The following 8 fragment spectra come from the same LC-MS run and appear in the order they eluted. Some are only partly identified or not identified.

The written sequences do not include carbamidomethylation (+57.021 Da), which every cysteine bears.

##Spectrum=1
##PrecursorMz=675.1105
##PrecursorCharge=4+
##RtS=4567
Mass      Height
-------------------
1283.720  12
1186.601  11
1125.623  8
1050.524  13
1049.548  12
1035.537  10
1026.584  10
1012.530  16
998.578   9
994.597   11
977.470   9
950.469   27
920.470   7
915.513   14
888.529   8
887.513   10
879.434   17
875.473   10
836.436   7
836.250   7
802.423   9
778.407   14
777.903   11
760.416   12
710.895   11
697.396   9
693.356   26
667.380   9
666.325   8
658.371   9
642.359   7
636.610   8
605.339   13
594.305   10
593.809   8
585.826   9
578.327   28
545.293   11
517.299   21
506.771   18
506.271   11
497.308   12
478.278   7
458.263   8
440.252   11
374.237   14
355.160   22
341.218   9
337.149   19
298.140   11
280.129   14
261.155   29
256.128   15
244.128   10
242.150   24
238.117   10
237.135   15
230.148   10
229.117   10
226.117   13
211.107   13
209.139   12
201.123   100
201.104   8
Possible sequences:
1. EVSGIPRPGHIPSAIHVAWN(deam)GFLNK | high, 90%
Calculated monoisotopic mass: 2696.4187 Da; Precursor error: -2.2 ppm
Peak annotations: 201.123 a2, 209.139 internal-HV-CO, 211.107 b2-H2O, 229.117 b2, 237.135 internal-HV, 238.117 internal-PSA-H2O, 244.128 y2-NH3, 256.128 internal-PSA, 261.155 y2, 298.140 b3-H2O, 355.160 b4-H2O, 374.237 y3, 506.271 internal-PSAIH, 506.771 b10-H2O(2+), 545.293 internal-PRPGH, 578.327 y5, 593.809 y10(2+), 594.305 y10(2+) 13C, 605.339 internal-PSAIHV, 658.371 internal-PRPGHI, 693.356 y6, 777.903 y14(2+), 778.407 y14(2+) 13C, 875.473 b9-H2O, 879.434 y7, 950.469 y8, 1012.530 b10-H2O, 1049.548 y9, 1125.623 b11-H2O, 1186.601 y10

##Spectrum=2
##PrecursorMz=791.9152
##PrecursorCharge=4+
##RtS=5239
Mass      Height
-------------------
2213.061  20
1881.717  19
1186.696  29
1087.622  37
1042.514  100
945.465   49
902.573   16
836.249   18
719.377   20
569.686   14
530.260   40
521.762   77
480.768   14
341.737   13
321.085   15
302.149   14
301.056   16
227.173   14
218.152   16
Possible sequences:
1. LLAPHGITVNAVSP(ox)GFIDSGSAPPEELAGMAK as its M+2 isotope | low, 60%
Peak annotations: 218.152 y2, 227.173 b2, 521.762 y10(2+), 719.377 y7, 945.465 y9, 1042.514 y10, 1087.622 b11, 1186.696 b12

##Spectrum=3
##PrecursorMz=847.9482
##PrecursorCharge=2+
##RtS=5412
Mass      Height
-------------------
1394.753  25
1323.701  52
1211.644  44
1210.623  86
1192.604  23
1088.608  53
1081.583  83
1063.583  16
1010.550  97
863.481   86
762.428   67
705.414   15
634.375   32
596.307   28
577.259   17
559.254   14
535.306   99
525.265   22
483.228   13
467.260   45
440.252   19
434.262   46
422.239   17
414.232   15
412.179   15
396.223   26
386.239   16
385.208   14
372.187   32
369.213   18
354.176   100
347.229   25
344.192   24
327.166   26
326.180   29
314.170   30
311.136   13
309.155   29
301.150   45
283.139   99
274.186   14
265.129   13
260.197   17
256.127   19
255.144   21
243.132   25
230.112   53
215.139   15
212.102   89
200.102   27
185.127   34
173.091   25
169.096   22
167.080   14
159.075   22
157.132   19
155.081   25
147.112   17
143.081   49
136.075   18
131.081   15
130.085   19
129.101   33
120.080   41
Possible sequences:
1. AAGTALEAFTGAVTSSLK | very high, 99%
Calculated monoisotopic mass: 1693.8887 Da; Precursor error: -4.0 ppm; Specificity: one end was not made by the enzyme
Peak annotations: 120.080 F immonium, 129.101 y1-H2O, 130.085 y1-NH3, 131.081 internal-GT-CO, 143.081 b2, 147.112 y1, 155.081 internal-TA-H2O, 157.132 internal-AL-CO, 159.075 internal-GT, 173.091 internal-TA, 185.127 internal-AL, 200.102 b3, 212.102 internal-AGT-H2O, 215.139 internal-LE-CO, 230.112 internal-AGT, 243.132 internal-LE, 260.197 y2, 283.139 b4-H2O, 301.150 b4, 314.170 internal-ALE, 344.192 a5, 347.229 y3, 354.176 b5-H2O, 372.187 b5, 385.208 internal-ALEA, 434.262 y4, 467.260 b6-H2O, 535.306 y5, 596.307 b7-H2O, 634.375 y6, 705.414 y7, 762.428 y8, 863.481 y9, 1010.550 y10, 1063.583 y11-H2O, 1081.583 y11, 1192.604 y12-H2O, 1210.623 y12, 1323.701 y13, 1394.753 y14

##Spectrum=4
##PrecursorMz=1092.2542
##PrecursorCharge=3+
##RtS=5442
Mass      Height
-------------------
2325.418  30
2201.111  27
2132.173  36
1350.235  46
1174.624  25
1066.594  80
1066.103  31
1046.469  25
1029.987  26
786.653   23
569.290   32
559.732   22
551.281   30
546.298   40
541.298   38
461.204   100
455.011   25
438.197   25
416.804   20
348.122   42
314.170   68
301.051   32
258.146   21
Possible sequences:
1. IEAM(ox)LPETAGLPVEAPRPPLPPFSVTTAVQK as its M+2 isotope | low, 60%
Peak annotations: 258.146 y2-NH3, 314.170 b3, 348.122 internal-EAM(ox), 461.204 b4, 569.290 internal-PETAGL, 1066.103 y20(2+), 1350.235 y26(2+), 2132.173 b21-CH4SO

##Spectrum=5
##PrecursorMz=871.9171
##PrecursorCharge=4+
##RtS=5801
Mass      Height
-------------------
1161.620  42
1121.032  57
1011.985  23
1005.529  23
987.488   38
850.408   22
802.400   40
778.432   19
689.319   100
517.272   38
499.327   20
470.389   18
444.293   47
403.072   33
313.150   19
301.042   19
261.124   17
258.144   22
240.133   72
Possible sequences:
1. GYFAQAMAAAPQSGQAHYNYALALNALGDAEAAR as its M+2 isotope | low, 55%
Peak annotations: 240.133 internal-AAP, 313.150 internal-PQS, 517.272 y5, 689.319 y7, 802.400 y8, 987.488 y10

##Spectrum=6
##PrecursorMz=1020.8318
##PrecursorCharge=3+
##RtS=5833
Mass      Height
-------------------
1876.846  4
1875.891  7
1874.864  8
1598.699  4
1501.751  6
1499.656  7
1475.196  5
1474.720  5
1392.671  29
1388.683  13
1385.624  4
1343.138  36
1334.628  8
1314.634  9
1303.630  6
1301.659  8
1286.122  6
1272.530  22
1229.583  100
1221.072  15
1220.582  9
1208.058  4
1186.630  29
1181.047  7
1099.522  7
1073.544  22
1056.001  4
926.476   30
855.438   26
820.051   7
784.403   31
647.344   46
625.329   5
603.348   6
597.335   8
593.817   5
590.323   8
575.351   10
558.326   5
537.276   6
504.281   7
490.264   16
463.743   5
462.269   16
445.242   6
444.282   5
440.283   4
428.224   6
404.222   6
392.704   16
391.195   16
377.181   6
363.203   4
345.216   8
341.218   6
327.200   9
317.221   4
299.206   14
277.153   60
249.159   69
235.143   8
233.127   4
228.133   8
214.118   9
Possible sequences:
1. IYVGGLPYSTTEQQLSDLFAAHGSVASAR plus a sodium ion in place of a proton (+21.982 Da), site not determined | high, 90%
Peak annotations: 214.118 internal-VGG, 228.133 internal-GGL, 249.159 a2, 277.153 b2, 327.200 internal-VGGL, 377.181 internal-YVGG, 392.704 y8(2+), 404.222 y4, 428.224 y9(2+), 462.269 a5, 463.743 y10(2+), 490.264 b5, 537.276 y11(2+), 575.351 a6, 590.323 y6, 593.817 y12(2+), 603.348 b6, 647.344 y7, 784.403 y8, 855.438 y9, 926.476 y10, 1056.001 y20(2+), 1073.544 y11, 1099.522 y21(2+), 1181.047 y22(2+), 1186.630 y12, 1220.582 y23-H2O(2+), 1221.072 y23-NH3(2+), 1229.583 y23(2+), 1286.122 y24(2+), 1301.659 y13, 1314.634 y25(2+), 1334.628 y26-NH3(2+), 1343.138 y26(2+), 1388.683 y14, 1392.671 y27(2+), 1874.864 b17

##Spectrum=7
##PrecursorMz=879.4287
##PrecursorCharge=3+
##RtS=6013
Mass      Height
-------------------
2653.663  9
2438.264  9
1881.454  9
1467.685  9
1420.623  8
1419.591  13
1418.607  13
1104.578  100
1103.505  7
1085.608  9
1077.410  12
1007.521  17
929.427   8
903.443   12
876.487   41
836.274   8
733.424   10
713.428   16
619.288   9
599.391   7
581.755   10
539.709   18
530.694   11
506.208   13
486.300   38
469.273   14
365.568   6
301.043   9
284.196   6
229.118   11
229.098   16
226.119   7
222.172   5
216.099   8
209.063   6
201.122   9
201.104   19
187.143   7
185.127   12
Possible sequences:
1. WEM(ox)AHYQDLLDIPMYNIPTIR as its M+1 isotope | high, 85%
2. W(ox)EMAHYQDLLDIPMYNIPTIR as its M+1 isotope | very low, 5%
The doubt is over which residue is modified.
Calculated monoisotopic mass: 2634.2611 Da
Peak annotations (best match): 201.104 internal-PM-CO, 201.122 internal-DL-CO, 229.098 internal-PM, 229.118 internal-DL, 469.273 y4-NH3, 486.300 y4, 506.208 internal-PMYN, 530.694 b8-NH3(2+), 599.391 y5, 619.288 internal-PMYNI, 713.428 y6, 876.487 y7, 1007.521 y8, 1077.410 b8, 1104.578 y9, 1418.607 b11, 1467.685 b12-CH4SO

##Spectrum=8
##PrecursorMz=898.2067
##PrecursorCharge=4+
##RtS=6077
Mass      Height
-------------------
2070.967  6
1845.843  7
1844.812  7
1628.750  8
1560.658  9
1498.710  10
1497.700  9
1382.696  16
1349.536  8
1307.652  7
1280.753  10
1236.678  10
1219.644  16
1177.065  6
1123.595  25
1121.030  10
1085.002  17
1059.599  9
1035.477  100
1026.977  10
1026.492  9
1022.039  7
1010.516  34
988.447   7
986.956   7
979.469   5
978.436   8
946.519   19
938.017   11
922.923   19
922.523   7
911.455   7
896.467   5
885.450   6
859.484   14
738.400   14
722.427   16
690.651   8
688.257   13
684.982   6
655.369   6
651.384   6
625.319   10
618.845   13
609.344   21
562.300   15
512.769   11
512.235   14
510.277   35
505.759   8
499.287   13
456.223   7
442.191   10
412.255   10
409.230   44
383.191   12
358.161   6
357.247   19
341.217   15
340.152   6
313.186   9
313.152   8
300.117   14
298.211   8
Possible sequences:
1. VLQASPAVDEIILAVPQSEMDYCLSHLVTPHR as its M+1 isotope | very high, 99%
Calculated monoisotopic mass: 3587.8116 Da
Peak annotations: 298.211 internal-ILA, 313.152 internal-PQS, 313.186 internal-LQA, 340.152 internal-DEI-H2O, 341.217 b3, 358.161 internal-DEI, 383.191 internal-PAVD, 409.230 y3, 412.255 b4, 442.191 internal-PQSE, 499.287 b5, 510.277 y4, 512.235 internal-PAVDE, 609.344 y5, 625.319 internal-PAVDEI, 688.257 internal-PQSEMD, 690.651 y17(3+), 722.427 y6, 859.484 y7, 922.923 y15(2+), 946.519 y8, 978.436 y16-NH3(2+), 986.956 y16(2+), 1010.516 b10, 1026.977 y17-NH3(2+), 1035.477 y17(2+), 1059.599 y9, 1085.002 y18(2+), 1123.595 b11, 1177.065 y20(2+), 1219.644 y10, 1236.678 b12, 1382.696 y11, 1497.700 y12, 1498.710 y12 13C, 1628.750 y13, 1844.812 y15

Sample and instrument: Sample origin: Nitrospira moscoviensis. Sample details: run type: fraction series; strain: M-1; genome: NZ_CP011801.1; material: cells; medium: NOB mineral salts medium with nitrite; setting: membrane bioreactor, steady state; extract: soluble protein fraction, high pH reversed-phase fractionated; fraction: high pH fraction 7. Protease: trypsin. Acquisition instrument: Q Exactive.